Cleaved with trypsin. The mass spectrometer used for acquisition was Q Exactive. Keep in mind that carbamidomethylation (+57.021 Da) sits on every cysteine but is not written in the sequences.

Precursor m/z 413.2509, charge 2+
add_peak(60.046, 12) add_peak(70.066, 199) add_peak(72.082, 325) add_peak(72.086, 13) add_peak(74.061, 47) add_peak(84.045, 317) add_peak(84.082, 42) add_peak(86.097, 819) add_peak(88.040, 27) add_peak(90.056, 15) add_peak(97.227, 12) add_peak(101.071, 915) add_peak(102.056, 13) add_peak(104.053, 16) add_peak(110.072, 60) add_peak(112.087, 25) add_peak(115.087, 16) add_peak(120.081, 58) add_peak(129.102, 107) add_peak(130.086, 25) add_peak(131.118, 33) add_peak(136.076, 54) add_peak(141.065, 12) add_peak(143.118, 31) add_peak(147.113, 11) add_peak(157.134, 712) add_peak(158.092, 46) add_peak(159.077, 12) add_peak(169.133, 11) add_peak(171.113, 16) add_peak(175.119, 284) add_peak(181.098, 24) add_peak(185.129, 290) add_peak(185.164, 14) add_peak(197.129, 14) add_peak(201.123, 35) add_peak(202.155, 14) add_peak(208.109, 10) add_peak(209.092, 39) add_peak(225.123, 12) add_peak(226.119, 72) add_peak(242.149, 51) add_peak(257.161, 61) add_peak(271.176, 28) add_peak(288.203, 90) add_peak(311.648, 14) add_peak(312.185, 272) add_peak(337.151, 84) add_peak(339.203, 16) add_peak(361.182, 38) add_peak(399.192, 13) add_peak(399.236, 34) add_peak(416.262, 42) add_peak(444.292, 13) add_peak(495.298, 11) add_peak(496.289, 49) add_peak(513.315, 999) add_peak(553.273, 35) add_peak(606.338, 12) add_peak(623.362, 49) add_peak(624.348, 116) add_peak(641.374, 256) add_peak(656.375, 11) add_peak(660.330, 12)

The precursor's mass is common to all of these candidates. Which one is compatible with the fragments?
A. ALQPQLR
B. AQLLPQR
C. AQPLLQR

Chosen: A (ALQPQLR). The b and y ion matches total 7 for A, 3 for B and 2 for C.

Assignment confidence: confident, 99%
Explained peaks: 175.119 (y1), 288.203 (y2), 416.262 (y3), 513.315 (y4), 257.161 (y4++), 641.374 (y5), 185.129 (b2), 158.092 (y1-NH3), 271.176 (y2-NH3), 399.236 (y3-NH3), 496.289 (y4-NH3), 624.348 (y5-NH3), 157.134 (a2), 226.119 (QP internal), 242.149 (LQ internal), 339.203 (LQP internal), 70.066 (immonium P), 84.045 (immonium Q-NH3), 86.097 (immonium L/I), 101.071 (immonium Q), 112.087 (immonium R-NH3)